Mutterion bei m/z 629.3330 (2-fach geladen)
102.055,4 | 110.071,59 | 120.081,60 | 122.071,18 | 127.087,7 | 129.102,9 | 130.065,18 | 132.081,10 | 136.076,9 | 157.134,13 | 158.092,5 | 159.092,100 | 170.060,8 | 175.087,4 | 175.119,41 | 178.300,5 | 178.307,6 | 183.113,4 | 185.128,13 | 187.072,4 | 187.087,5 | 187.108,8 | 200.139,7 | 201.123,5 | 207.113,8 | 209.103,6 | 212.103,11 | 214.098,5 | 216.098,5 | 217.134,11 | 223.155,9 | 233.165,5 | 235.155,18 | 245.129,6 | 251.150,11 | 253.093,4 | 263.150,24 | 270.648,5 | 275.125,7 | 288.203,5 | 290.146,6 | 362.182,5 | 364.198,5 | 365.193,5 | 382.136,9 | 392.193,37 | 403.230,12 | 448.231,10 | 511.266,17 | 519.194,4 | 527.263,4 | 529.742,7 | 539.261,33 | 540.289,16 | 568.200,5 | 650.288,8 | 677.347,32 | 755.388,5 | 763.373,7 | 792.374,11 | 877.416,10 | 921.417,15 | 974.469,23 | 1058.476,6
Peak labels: 175.119 is y1 +R; 448.231 is y3 +WS; 650.288 is y5 +SD; 763.373 is y6 +I; 877.416 is y7 +N; 974.469 is y8 +P; 185.128 is b2 +AL; 158.092 is y1-17; 157.134 is a2; 159.092 is imm. W
Best candidate: ALVPNISDWSR
Confidence: 0.99
Also possible: none close
Mods: none; Formula: C56H88N16O17; Calculated monoisotopic mass: 1256.6513 Da; Error: +0.1 ppm; Explained intensity: 27%; Cleavages seen: 7 of 10; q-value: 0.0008; Precursor neutral mass: 1256.651 Da

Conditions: The sample originates from Scylla paramamosain. Label-free proteomics of mud crab gills to study responses to low (5 ppt) and high (33 ppt) salinity compared with 25 ppt control, after 6 hours and 10 days of exposure. Three individuals per group were sampled. Proteins were subjected to digestion with trypsin. The measurements used Orbitrap Fusion Lumos as the mass spectrometer and HCD for fragmentation.